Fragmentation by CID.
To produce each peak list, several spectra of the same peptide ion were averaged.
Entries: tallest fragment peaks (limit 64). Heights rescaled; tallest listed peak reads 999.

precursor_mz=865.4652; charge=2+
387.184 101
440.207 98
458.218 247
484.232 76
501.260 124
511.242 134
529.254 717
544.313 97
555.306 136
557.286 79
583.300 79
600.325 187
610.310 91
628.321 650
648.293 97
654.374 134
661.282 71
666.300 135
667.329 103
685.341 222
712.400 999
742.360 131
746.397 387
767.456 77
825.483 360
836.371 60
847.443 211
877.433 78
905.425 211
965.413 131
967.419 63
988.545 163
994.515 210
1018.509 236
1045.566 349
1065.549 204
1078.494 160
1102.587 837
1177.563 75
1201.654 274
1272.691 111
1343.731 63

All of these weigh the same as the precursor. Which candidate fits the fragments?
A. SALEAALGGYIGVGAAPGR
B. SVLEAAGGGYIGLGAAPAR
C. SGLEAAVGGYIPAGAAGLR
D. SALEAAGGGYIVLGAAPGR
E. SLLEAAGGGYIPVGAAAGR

C, peptide SGLEAAVGGYIPAGAAGLR. Matched b and y ions per candidate: 0 for A, 10 for B, 17 for C, 1 for D and 0 for E.

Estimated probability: 0.99
Fragment assignments:
b4: 387.184
b5-18: 440.207
b5: 458.218
a6: 501.260
b6-18: 511.242
b6: 529.254
y6: 544.313
a7: 600.325
b7-18: 610.310
b7: 628.321
b8-18: 667.329
b8: 685.341
y8: 712.400
b9: 742.360
y9: 825.483
a10: 877.433
b10: 905.425
y10: 988.545
b11: 1018.509
y11: 1045.566
y12: 1102.587
y13: 1201.654
y14: 1272.691
y15: 1343.731